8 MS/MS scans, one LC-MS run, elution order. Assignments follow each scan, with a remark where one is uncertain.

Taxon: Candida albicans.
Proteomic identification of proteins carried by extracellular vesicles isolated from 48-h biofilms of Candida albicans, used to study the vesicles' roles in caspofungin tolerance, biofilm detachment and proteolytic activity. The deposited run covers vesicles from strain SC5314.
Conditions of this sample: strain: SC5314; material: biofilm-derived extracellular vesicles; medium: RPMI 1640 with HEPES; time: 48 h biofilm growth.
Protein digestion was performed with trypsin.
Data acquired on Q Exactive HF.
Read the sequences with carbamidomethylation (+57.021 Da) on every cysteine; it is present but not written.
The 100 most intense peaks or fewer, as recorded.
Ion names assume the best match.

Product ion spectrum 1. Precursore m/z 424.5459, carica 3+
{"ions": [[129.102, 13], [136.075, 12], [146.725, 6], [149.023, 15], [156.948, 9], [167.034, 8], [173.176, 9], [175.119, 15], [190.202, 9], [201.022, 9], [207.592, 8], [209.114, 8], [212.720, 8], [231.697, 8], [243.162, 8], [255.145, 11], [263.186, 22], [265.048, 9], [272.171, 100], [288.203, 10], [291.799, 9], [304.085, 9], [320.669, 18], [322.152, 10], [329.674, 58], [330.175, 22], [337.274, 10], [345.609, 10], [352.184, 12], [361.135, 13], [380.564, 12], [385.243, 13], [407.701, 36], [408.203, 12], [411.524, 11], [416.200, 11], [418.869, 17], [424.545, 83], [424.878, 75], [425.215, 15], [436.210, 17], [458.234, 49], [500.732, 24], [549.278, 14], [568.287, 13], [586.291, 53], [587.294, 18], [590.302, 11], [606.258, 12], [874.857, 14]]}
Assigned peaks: no assignments
Candidate: unassigned

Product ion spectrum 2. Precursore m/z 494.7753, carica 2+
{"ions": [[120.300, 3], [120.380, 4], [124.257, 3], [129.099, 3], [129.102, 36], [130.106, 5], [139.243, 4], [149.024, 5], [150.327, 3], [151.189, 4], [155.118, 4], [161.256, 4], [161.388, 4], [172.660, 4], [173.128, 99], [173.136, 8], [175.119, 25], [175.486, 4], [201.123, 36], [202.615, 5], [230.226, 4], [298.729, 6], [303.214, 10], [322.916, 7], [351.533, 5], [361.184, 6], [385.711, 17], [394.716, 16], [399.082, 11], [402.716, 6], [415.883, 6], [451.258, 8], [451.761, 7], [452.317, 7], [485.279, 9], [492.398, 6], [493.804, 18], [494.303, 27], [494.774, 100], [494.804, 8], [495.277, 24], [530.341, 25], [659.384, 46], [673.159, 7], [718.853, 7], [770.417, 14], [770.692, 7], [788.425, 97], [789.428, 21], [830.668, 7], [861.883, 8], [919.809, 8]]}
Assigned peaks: 175.119 is y1; 303.214 is y2; 530.341 is y4; 659.384 is y5; 788.425 is y6; 394.716 is y6++; 451.258 is y7++; 201.123 is b2; 770.417 is y6-H2O; 385.711 is y6-H2O++; 173.128 is a2; 494.774 is precursor++; 451.761 is y7++ isotope; 495.277 is precursor++ isotope; 789.428 is y6 isotope
Candidate: SLEEQVKR [very likely]
Precursor mass error: +1.2 ppm; Intensity explained: 67%; Organism: Candida albicans

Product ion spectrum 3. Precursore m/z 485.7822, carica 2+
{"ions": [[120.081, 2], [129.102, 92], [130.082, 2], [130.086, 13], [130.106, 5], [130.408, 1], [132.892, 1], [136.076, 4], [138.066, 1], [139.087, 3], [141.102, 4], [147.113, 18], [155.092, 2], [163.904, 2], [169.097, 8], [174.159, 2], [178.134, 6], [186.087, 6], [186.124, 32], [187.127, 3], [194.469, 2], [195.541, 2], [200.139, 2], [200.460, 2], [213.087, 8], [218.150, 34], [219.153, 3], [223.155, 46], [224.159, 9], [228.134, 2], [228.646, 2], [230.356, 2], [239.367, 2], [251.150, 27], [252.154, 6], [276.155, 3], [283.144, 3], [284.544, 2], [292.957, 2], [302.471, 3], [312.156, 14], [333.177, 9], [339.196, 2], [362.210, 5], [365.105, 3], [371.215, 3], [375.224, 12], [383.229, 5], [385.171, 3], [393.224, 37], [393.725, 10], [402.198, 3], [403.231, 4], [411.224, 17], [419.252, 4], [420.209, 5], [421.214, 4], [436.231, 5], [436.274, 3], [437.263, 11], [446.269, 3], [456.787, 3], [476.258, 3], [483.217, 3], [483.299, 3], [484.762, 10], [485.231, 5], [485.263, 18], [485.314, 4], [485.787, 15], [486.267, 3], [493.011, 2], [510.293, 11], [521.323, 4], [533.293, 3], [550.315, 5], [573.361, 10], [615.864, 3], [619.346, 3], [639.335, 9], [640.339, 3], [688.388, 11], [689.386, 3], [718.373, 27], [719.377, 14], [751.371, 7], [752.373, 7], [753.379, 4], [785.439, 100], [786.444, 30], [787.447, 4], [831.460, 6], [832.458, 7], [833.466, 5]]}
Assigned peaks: 147.113 is y1; 276.155 is y2; 375.224 is y3; 573.361 is y5; 688.388 is y6; 785.439 is y7; 393.224 is y7++; 186.124 is b2; 129.102 is y1-H2O; 130.086 is y1-NH3; 228.646 is y4-H2O++; 169.097 is b2-NH3; 312.156 is internal-PDV; 411.224 is internal-PDVV; 510.293 is internal-PDVVV; 639.335 is internal-PDVVVE; 130.106 is y1-H2O isotope; 187.127 is b2 isotope; 393.725 is y7++ isotope; 640.339 is internal-PDVVVE isotope; 689.386 is y6 isotope; 786.444 is y7 isotope; 787.447 is y7 2nd isotope
Candidate: GKPDVVVEK [very likely]
Precursor mass error: +0.4 ppm; Intensity explained: 51%; Organism: Candida albicans

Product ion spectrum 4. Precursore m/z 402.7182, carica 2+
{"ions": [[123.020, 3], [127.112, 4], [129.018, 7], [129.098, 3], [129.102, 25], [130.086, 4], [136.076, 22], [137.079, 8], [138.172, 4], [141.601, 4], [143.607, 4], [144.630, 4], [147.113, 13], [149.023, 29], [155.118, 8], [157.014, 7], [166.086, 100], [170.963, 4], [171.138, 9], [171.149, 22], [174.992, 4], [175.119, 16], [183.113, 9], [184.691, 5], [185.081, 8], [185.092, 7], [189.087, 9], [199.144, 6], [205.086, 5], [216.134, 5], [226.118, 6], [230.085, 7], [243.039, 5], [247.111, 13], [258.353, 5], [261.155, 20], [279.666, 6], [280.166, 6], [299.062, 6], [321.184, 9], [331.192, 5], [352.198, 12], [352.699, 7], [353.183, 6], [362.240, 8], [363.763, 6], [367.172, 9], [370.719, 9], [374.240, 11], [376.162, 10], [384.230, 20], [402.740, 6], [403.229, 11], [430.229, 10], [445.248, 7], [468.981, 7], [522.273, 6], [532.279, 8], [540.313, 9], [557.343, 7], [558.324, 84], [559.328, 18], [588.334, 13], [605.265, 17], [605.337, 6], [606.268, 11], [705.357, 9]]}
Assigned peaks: 147.113 is y1; 261.155 is y2; 374.240 is y3; 558.324 is y5; 279.666 is y5++; 705.357 is y6; 353.183 is y6++; 247.111 is b2; 129.102 is y1-H2O; 130.086 is y1-NH3; 540.313 is y5-H2O; 321.184 is y6-CH4SO++; 183.113 is b2-CH4SO; 280.166 is b3-CH4SO; 370.719 is precursor-CH4SO++; 559.328 is y5 isotope
Candidate: VM(+15.99)PSLNK [very likely]
Precursor mass error: +0.9 ppm; Intensity explained: 32%; Organism: Candida albicans

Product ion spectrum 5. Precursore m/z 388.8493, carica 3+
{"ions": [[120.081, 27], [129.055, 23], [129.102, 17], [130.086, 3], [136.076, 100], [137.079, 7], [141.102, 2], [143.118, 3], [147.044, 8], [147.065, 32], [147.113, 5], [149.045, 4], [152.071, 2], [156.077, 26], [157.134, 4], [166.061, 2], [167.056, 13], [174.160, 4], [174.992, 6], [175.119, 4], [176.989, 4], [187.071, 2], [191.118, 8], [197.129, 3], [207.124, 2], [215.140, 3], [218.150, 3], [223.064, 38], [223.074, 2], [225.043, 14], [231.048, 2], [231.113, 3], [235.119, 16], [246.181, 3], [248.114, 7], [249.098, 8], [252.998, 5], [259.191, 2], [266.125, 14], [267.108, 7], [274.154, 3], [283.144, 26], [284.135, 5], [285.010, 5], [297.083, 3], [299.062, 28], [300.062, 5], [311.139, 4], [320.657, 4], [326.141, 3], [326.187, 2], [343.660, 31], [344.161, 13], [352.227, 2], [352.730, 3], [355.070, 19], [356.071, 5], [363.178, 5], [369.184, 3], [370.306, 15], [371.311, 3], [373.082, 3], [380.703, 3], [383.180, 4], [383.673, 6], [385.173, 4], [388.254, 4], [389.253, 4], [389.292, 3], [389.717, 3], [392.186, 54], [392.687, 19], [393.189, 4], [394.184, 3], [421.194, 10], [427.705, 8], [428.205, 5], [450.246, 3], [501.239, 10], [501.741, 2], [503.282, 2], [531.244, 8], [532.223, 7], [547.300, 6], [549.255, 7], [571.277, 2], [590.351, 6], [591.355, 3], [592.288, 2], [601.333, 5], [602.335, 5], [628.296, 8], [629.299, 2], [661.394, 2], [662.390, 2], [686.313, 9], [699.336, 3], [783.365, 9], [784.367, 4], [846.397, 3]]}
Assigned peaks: no assignments
Candidate: unidentified

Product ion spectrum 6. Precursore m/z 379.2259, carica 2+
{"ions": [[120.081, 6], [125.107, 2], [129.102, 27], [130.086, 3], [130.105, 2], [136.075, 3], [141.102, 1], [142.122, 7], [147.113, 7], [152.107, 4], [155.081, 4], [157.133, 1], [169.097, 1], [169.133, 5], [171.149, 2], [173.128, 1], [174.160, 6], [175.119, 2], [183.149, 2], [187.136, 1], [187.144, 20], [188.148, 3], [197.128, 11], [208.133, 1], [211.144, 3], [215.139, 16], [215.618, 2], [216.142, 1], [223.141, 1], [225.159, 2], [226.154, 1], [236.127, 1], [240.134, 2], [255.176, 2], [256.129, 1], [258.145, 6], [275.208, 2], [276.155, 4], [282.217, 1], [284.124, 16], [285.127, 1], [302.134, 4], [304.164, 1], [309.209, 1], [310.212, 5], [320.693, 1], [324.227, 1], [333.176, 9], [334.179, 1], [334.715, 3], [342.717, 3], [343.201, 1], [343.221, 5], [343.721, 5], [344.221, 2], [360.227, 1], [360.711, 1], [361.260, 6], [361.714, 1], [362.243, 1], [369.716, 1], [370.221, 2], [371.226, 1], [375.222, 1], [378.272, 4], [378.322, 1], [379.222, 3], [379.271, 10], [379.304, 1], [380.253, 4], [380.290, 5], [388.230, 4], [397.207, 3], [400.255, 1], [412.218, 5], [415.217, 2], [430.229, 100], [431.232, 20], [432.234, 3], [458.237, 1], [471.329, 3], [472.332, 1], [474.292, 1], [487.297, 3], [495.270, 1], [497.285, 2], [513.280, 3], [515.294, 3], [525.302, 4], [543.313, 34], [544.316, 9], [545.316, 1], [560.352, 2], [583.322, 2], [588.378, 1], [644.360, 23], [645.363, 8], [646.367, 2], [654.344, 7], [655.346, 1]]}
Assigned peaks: 147.113 is y1; 276.155 is y2; 333.176 is y3; 430.229 is y4; 215.618 is y4++; 543.313 is y5; 644.360 is y6; 215.139 is b2; 129.102 is y1-H2O; 130.086 is y1-NH3; 258.145 is y2-H2O; 412.218 is y4-H2O; 525.302 is y5-H2O; 197.128 is b2-H2O; 310.212 is b3-H2O; 187.144 is a2; 370.221 is precursor-H2O++; 155.081 is internal-PG; 183.149 is internal-IP-CO; 211.144 is internal-IP; 284.124 is internal-PGE; 397.207 is internal-IPGE; 130.105 is y1-H2O isotope; 188.148 is a2 isotope; 216.142 is b2 isotope; 285.127 is internal-PGE isotope; 334.179 is y3 isotope; 431.232 is y4 isotope; 432.234 is y4 2nd isotope; 544.316 is y5 isotope; 545.316 is y5 2nd isotope; 645.363 is y6 isotope; 646.367 is y6 2nd isotope
Candidate: LTIPGEK [near certain]
Precursor mass error: -1.2 ppm; Intensity explained: 68%; Organism: Candida albicans

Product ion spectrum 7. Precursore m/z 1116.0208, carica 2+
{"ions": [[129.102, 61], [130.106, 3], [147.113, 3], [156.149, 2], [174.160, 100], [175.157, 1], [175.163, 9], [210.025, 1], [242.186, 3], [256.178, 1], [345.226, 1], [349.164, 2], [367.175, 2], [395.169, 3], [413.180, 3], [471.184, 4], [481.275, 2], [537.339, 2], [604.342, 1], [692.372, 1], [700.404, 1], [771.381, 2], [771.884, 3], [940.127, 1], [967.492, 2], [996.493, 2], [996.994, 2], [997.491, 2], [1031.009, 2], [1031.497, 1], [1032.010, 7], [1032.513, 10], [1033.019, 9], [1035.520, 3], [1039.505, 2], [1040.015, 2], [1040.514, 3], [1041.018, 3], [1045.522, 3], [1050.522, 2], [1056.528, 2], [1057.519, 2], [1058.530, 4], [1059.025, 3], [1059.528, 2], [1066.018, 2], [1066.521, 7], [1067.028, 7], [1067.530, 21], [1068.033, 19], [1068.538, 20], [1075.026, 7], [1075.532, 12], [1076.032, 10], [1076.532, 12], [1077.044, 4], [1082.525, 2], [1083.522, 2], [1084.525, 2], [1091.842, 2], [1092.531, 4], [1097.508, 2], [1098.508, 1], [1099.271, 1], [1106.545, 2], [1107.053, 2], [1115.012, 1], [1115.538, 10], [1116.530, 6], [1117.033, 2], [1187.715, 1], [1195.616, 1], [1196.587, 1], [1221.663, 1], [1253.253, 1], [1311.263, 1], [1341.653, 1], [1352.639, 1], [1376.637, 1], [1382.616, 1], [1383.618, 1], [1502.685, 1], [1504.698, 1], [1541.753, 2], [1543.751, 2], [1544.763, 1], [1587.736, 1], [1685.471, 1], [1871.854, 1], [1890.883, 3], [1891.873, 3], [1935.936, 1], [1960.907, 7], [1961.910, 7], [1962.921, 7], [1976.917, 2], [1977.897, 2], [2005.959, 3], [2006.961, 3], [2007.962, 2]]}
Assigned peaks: no assignments
Candidate: unassigned

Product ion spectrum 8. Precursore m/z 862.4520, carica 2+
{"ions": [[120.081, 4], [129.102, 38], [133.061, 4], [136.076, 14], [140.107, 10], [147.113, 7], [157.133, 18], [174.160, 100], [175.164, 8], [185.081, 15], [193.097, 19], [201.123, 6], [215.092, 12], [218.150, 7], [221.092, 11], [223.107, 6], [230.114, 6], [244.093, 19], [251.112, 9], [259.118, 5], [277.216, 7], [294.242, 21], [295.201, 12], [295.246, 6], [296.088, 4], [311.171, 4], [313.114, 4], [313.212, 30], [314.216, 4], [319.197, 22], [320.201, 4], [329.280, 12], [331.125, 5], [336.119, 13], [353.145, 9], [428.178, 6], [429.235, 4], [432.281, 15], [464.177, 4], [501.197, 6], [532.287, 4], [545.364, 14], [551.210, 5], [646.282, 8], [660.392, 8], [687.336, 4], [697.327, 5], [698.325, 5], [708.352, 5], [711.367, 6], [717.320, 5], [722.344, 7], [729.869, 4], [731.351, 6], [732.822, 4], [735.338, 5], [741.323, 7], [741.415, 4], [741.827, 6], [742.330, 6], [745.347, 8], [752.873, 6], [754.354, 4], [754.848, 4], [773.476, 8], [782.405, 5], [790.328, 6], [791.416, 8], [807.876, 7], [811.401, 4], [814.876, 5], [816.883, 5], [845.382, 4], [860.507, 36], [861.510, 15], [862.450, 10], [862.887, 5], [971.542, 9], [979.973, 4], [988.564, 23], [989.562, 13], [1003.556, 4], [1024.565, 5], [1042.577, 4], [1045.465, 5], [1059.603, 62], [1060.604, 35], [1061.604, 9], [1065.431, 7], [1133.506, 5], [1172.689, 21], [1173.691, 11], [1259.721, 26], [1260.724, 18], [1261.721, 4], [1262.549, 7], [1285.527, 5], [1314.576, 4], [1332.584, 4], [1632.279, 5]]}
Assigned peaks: no assignments
Candidate: unknown